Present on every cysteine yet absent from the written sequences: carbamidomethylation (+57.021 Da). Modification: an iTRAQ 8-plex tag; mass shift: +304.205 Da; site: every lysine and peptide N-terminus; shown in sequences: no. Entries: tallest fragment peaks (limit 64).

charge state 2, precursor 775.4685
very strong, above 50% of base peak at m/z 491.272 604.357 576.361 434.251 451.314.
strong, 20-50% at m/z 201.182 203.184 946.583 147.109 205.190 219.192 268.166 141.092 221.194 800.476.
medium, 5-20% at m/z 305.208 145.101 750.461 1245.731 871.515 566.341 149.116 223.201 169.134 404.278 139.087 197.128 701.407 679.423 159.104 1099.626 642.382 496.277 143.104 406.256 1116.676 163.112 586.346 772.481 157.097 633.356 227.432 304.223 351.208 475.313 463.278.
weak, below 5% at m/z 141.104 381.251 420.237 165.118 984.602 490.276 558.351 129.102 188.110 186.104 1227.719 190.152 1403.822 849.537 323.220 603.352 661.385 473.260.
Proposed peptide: EGLPVALDK
Probability correct: 99%
Share of listed intensity explained: 58%
Bonds covered: 8 of 8
Neutral mass: 1548.922 Da
Order not shown by the fragments: none
Matched peaks:
y1 +K 451.314
y2 +D 566.341
y3 +L 679.423
y4 +A 750.461
y5 +V 849.537
y6 +P 946.583
y8 +GL 1116.676
b1 +E 434.251
b2 +G 491.272
b3 +L 604.357
b4 +P 701.407
b5 +V 800.476
b6 +A 871.515
b7 +L 984.602
b8 +D 1099.626
b2-H2O 473.260
b3-H2O 586.346
a1 406.256
a2 463.278
a3 576.361
a5 772.481
int PV-CO 169.134
int PV 197.128
int GLP 268.166
tag ion 305.208

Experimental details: The specimen is from Capra hircus. Recorded for this sample: strain: Anhui white goat; material: ovary; itraq mix: prepubertal and pubertal ovaries. The digestion used trypsin. Instrument used: Q Exactive HF.